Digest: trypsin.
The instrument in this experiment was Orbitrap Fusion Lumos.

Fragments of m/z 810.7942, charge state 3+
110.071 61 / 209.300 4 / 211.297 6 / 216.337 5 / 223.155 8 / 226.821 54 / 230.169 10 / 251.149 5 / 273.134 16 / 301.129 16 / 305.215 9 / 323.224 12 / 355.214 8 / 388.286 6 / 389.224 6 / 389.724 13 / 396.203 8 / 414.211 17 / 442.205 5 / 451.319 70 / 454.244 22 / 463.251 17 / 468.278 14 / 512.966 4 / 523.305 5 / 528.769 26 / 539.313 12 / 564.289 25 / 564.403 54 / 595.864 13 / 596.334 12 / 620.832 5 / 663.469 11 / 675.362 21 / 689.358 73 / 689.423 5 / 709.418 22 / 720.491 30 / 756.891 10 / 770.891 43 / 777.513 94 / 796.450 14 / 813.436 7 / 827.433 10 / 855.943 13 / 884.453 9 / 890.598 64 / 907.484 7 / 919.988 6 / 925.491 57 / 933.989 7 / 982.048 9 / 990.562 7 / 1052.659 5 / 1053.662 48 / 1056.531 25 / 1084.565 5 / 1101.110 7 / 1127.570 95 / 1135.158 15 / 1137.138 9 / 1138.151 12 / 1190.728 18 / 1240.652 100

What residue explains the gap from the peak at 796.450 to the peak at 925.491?
With a residue mass of 129.043, glutamate (E) matches the gap of 129.041.

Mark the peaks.
mz,ion
1240.652,b9
1127.570,b8
777.513,y5
689.358,b10^2
451.319,y1
890.598,y6
110.071,imm. H
925.491,b6
564.403,y2
1053.662,y7
770.891,b11^2
720.491,y4
1056.531,b7
709.418,b4
1190.728,y8
414.211,internal LHY
301.129,internal HY
273.134,internal HY-CO
468.278,b1
796.450,b5
855.943,b13^2
595.864,y8^2
539.313,b2
596.334,b3
663.469,y3
827.433,b12^2
305.215,cleaved tag
884.453,b14^2
982.048,y16^2
223.155,internal LH-CO
907.484,b6-H2O
933.989,b15^2
251.149,internal LH

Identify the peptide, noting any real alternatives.
[TMTpro]-YAGLSEMALHYIGGVLK[TMTpro]
Est. probability: 99%